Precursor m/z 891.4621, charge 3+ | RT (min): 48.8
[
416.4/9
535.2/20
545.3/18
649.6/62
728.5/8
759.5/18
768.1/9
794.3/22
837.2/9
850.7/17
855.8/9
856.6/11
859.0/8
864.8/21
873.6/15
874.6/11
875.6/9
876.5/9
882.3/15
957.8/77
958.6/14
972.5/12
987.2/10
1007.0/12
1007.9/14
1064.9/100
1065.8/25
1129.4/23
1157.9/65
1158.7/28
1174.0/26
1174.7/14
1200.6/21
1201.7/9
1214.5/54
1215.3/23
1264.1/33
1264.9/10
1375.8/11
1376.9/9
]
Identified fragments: 416.4 [y4], 545.3 [y5], 759.5 [y7], 1375.8 [y12], 1174.0 [y21(2+)], 649.6 [b11(2+)], 850.7 [b14(2+)], 957.8 [b16(2+)], 1007.0 [b17(2+)], 1064.9 [b18(2+)], 1129.4 [b19(2+)], 1157.9 [b20(2+)], 1214.5 [b21(2+)], 1264.1 [b22(2+)], 1376.9 [y12 iso1]
Sequences that fit:
1) (+57.02)-LRPFLLRDGGDC(+57.02)ELVDVDEGIVK	35%
2) LRPFLLRDGGD(+57.02)C(+57.02)ELVDVDEGIVK	15%
3) LRPFLLRD(+57.02)GGDC(+57.02)ELVDVDEGIVK	10%
Same sequence; the site is what is uncertain.
Neutral mass: 2671.364 Da

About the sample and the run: Organism(s): Bacillus subtilis subsp. subtilis str. 168. Recorded for this sample: strain: 168 trp+; material: cells (intracellular proteins); extract: Lys-C digest; method: LTQ Orbitrap Elite, CID. The technique used to fragment the peptides was CID. The fragment scans are low resolution (about ±0.5 m/z).